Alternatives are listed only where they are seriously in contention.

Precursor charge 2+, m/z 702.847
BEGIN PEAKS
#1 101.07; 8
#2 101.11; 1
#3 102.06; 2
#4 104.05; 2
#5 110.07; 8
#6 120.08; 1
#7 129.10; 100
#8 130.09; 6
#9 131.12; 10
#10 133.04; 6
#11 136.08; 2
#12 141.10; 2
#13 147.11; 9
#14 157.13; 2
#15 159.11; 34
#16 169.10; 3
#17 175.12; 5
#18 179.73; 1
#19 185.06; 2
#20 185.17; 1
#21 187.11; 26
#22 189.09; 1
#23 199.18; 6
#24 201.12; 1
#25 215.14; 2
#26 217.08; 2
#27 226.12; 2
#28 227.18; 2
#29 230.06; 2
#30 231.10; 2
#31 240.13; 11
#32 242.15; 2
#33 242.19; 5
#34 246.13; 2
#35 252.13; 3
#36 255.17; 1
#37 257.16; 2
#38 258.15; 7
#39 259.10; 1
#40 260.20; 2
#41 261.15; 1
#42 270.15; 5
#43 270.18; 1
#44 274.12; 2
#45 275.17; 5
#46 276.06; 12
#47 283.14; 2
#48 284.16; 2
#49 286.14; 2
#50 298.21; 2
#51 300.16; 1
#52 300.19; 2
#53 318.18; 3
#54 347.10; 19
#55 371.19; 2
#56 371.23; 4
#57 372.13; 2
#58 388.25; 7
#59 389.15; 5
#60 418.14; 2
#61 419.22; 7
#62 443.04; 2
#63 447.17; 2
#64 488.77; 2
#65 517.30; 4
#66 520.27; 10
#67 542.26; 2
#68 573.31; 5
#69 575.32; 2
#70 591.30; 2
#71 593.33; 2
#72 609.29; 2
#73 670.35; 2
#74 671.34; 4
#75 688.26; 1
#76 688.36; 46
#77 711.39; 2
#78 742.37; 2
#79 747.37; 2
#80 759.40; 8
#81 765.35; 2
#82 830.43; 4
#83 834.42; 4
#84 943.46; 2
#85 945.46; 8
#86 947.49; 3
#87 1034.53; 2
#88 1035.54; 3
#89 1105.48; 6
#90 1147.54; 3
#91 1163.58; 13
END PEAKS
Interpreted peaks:
- y1 +K, 147.11
- y2 +N, 261.15
- y3 +G, 318.18
- y4 +T, 419.22
- y5 +T, 520.27
- y6 +A, 591.30
- y7 +P, 688.36
- y8 +A, 759.40
- y9 +A, 830.43
- y10 +D, 945.46
- y11 +C(+57.02), 1105.48
- b2 +SV, 187.11
- b3 +I, 300.19
- y1-18, 129.10
- y1-17, 130.09
- y6-18, 573.31
- y7-18, 670.35
- y7-17, 671.34
- y8-17, 742.37
- b2-18, 169.10
- a2, 159.11
- int. AAP, 240.13
- int. PAT-18, 252.13
- int. PAT, 270.15
- int. C(+57.02)DA, 347.10
- int. PATT, 371.19
- int. IC(+57.02)D, 389.15
- int. C(+57.02)DAA, 418.14
- int. PATTGN, 542.26
- imm K, 101.11
- imm C(cam), 133.04
Matches:
1) SVIC(+57.02)DAAPATTGNK, 0.99
Modifications: carbamidomethylation on C4
Chemical formula: C57H97N17O22S
Share of listed intensity explained: 65%
Bond coverage: 12 of 13
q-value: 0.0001
From protein: Ribosomal RNA large subunit methyltransferase E (rlmE, A0AA87NT96)
Position in protein: 109-122

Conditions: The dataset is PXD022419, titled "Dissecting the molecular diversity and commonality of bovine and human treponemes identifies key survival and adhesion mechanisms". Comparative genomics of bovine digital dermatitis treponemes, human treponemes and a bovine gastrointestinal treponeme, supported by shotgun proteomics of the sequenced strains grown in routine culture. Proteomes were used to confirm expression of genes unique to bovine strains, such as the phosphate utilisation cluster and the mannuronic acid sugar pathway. The sample: organism: Treponema sp. T19; material: cell pellet. Enzyme: trypsin. Instrument: Q Exactive.